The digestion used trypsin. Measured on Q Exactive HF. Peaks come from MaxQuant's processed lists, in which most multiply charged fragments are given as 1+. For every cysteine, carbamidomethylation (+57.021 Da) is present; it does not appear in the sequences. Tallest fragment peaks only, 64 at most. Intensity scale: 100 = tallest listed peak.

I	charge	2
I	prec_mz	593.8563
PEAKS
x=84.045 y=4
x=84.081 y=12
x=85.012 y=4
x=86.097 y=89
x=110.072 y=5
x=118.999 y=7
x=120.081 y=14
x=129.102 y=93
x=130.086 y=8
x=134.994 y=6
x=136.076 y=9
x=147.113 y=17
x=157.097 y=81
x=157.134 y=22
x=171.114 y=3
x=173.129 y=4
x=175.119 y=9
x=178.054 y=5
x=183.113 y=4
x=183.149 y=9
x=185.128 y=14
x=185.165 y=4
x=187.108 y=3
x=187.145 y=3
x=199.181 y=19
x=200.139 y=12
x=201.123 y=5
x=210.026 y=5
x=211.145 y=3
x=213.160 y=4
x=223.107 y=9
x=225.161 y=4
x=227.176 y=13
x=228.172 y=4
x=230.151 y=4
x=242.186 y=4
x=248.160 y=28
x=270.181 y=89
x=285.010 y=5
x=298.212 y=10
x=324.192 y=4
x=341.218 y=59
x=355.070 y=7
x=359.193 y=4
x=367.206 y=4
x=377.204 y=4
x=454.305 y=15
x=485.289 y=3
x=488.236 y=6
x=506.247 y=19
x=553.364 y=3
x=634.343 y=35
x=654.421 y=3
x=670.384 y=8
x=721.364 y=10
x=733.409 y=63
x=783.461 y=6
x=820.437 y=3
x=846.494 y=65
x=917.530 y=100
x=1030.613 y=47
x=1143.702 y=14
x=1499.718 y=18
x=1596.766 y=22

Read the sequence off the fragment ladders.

With a charge of 2+, the precursor at m/z 593.8563 amounts to 1185.698 Da as a neutral molecule.

y ladder, read from the C-terminal end, beginning with water plus a proton (19.018):
y1 147.113: +128.095 = K
y ion 634.343: +487.230 = a gap that this step does not resolve
y ion 733.409: +99.066 = V
y ion 846.494: +113.085 = L/I
From the end of the y ladder to the whole peptide (MH+): 340.21 = a gap that this step does not resolve

b ladder, read from the N-terminal end, beginning with a proton (1.007):
b2 213.160: +212.153 = a gap that could be L/I + V
b3 341.218: +128.058 = Q
b4 454.305: +113.087 = L/I
b6 654.421: +200.116 = a gap that could be L/I + S, or T + V
b7 783.461: +129.040 = E
Step from the last b ion to MH+ less water: 385.23 = a gap that this step does not resolve

From b 654.421, y 634.343 and the neutral mass: 101.05 = T
From b 783.461, y 147.113 and the neutral mass: 257.14 = a gap that could be E + K, or R + T

That gives (212.153 Da)QLVTE(257.14 Da)K; these steps do not settle the rest. Read L as L or I.

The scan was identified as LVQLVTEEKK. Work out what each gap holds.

LV accounts for the 212.153 gap (calc. 212.152).
EK accounts for the 257.14 gap (calc. 257.138).
The whole peptide comes to 1185.697 Da, against 1185.698 measured.

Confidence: 0.99
Peak labels: 84.05 [imm. E-H2O]; 84.08 [imm. K-NH3]; 86.10 [imm. L/I]; 129.10 [y1-H2O]; 130.09 [y1-NH3]; 147.11 [y1]; 185.17 [a2]; 213.16 [b2]; 324.19 [b3-NH3]; 341.22 [b3]; 367.21 [y6++]; 454.31 [b4]; 488.24 [internal TEEK]; 634.34 [y5]; 654.42 [b6]; 733.41 [y6]; 783.46 [b7]; 846.49 [y7]